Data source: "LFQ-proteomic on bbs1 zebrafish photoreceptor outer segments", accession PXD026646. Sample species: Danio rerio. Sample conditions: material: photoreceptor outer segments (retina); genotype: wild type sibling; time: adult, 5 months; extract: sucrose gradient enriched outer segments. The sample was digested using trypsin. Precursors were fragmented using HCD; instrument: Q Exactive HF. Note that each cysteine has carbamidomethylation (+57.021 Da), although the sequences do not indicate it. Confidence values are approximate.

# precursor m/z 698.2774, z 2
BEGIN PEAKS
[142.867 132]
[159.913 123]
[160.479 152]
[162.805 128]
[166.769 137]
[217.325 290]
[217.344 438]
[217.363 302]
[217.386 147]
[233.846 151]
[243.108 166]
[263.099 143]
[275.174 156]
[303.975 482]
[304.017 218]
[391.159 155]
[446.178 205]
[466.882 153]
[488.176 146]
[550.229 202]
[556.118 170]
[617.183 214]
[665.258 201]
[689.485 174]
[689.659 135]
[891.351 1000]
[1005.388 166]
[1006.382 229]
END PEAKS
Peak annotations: 275.174 = y2 | 550.229 = y4 | 665.258 = y5 | 891.351 = y7 | 446.178 = y7^2 | 1005.388 = y8 | 263.099 = b2 | 391.159 = b3 | 488.176 = b4-17 | 617.183 = int. PEDCD
Rank 1: FDQNPEDCDQK - 0.99
Chemical formula: C56H82N16O24S | Error: -0.4 ppm | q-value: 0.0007 | Protein match: Phosphodiesterase (pde6c, Q6P4P8) | Residues: 473-483 | Taxon: Danio rerio | Neutral mass: 1394.540 Da | Stretches of unproven order: F1-D2, P5-E6, C8-D9, Q10-K11